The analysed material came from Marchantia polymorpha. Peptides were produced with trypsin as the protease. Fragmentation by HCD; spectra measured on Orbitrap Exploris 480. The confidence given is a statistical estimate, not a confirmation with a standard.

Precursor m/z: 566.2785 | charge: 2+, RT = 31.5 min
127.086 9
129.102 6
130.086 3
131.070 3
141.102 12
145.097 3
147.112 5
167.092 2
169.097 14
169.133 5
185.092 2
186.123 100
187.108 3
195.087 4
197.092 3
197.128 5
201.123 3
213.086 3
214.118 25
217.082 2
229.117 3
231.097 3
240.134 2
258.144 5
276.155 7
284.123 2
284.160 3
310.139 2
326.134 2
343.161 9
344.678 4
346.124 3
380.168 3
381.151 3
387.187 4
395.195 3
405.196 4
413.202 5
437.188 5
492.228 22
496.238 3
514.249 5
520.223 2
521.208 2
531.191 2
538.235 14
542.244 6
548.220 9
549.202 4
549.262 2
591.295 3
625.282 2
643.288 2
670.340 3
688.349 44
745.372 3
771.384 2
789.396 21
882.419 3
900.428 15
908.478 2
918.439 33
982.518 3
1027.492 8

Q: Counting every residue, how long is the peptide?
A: Peptide length = 10 residues.

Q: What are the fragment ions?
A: 147.112 -> y1, 276.155 -> y2, 405.196 -> y3, 492.228 -> y4, 591.295 -> y5, 688.349 -> y6, 344.678 -> y6++, 789.396 -> y7, 918.439 -> y8, 214.118 -> b2, 343.161 -> b3, 129.102 -> y1-H2O, 130.086 -> y1-NH3, 258.144 -> y2-H2O, 387.187 -> y3-H2O, 670.340 -> y6-H2O, 771.384 -> y7-H2O, 900.428 -> y8-H2O, 197.092 -> b2-NH3, 326.134 -> b3-NH3, 186.123 -> a2, 169.097 -> int. VS-H2O, 169.133 -> int. PV-CO, 187.108 -> int. VS, 197.128 -> int. PV, 201.123 -> int. VE-CO, 213.086 -> int. ET-H2O, 217.082 -> int. SE, 229.117 -> int. VE, 231.097 -> int. ET, 284.160 -> int. PVS, 346.124 -> int. SEE, 413.202 -> int. PVSE, 542.244 -> int. PVSEE

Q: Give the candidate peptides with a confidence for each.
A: NVETPVSEEK
Match confidence: confident
Other candidates: none close

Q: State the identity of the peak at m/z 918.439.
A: m/z 918.439 is assigned as y8, that is, the last 8 residues (ETPVSEEK), charge 1+.

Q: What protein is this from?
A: KRR-R motif-containing protein 1 (AXG93_4689s1300, A0A176WM02), residues 405 to 414.

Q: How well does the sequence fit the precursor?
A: Error -2.7 ppm vs. calculated m/z 566.2800.